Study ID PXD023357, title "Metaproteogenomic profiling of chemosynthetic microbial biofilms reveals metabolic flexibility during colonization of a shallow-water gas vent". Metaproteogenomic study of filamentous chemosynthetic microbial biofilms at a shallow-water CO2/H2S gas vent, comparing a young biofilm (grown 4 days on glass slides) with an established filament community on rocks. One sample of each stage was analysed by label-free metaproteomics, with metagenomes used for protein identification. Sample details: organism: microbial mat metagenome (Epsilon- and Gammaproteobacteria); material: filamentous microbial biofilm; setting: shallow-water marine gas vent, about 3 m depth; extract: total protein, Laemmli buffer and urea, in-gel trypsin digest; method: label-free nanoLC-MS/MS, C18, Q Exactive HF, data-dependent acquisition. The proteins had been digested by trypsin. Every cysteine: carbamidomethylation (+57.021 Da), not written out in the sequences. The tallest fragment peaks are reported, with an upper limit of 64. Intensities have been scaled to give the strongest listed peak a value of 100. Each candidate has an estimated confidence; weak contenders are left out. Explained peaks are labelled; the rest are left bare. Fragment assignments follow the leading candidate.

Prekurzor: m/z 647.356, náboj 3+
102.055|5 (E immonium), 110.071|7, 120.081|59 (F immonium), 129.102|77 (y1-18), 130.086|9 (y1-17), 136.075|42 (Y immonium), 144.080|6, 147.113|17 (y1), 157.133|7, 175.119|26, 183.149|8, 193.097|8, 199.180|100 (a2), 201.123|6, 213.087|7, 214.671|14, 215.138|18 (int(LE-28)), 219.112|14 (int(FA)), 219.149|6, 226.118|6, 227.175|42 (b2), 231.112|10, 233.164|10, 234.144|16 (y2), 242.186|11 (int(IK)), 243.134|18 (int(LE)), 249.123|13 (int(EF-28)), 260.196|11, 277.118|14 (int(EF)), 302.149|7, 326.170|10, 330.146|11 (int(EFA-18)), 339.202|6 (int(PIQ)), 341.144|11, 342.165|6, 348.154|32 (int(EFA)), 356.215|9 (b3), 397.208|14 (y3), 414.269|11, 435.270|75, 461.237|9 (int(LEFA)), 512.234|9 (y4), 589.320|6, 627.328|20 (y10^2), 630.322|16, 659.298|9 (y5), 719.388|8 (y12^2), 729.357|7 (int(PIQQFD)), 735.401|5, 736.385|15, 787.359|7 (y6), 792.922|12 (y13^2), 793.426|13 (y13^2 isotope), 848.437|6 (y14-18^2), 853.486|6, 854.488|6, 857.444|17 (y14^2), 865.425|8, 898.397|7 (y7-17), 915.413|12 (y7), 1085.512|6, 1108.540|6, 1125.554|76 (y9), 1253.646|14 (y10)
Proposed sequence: LLEFAIKPIQQFDYSK, 0.99
Theoretical neutral mass: 1939.0455 Da; Cleavages seen: 12 of 15